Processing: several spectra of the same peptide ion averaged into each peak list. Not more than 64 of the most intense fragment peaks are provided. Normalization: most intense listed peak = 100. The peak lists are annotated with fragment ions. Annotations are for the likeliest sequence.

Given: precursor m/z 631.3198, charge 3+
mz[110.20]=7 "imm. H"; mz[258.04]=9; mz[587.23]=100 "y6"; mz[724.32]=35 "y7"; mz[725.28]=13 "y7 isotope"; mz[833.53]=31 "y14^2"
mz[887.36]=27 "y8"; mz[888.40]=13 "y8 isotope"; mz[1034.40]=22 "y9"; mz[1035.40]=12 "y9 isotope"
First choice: LINFLEQFYHPSNGGR
ID confidence: good, 90%
Modifications: none | Formula: C87H126N24O24 | Theoretical neutral mass: 1890.9377 Da

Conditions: Biological source: Zea mays. Which fragmentation method? HCD. Fragment tolerance: 0.5 m/z.